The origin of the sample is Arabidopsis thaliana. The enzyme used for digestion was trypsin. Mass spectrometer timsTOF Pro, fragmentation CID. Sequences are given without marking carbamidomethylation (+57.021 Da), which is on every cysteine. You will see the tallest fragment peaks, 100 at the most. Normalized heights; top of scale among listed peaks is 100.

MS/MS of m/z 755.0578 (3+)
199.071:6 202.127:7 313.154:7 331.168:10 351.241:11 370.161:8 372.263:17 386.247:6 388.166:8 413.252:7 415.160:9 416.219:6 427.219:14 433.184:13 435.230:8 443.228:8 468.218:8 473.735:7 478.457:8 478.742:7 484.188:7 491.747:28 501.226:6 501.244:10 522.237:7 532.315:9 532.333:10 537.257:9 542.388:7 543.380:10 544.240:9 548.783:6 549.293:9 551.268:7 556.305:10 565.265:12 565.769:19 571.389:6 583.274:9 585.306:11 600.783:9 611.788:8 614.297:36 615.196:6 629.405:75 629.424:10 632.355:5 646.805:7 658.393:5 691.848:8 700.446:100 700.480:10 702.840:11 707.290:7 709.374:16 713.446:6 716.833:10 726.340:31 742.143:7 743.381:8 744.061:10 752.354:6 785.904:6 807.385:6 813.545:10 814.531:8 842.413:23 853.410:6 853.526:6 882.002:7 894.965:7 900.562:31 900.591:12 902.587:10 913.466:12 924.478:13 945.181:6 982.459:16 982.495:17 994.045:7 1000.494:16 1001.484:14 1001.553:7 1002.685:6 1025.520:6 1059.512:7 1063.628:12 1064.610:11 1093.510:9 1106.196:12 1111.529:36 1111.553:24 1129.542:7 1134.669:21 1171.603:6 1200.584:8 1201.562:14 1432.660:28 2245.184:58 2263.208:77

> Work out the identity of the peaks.
372.263: y3; 629.405: y6; 700.446: y7; 900.562: y9; 1063.628: y10; 532.315: y10 2+; 1134.669: y11; 632.355: y12 2+; 882.002: y17 2+; 994.045: y19 2+; 614.297: b5; 842.413: b7; 913.466: b8; 1000.494: b9; 1129.542: b10; 565.265: b10 2+; 1200.584: b11; 600.783: b11 2+; 709.374: b6-H2O; 982.459: b9-H2O; 491.747: b9-H2O 2+; 1111.529: b10-H2O; 1432.660: b13-H2O; 716.833: b13-H2O 2+; 435.230: int. AYSI

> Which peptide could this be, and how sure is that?
  EFSHLLDASEAYSIASGLKPK (confidence 99%)

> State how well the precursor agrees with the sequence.
Error in ppm: -0.7 (calculated m/z 755.0583).

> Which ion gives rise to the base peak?
Assignment for m/z 700.446: y7, i.e. the last 7 residues (ASGLKPK), charge 1+.

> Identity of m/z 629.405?
The peak at m/z 629.405 comes from y6, that is, the last 6 residues (SGLKPK), charge 1+.

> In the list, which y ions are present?
y3, y6, y7, y9, y10, y11, y12, y17 and y19.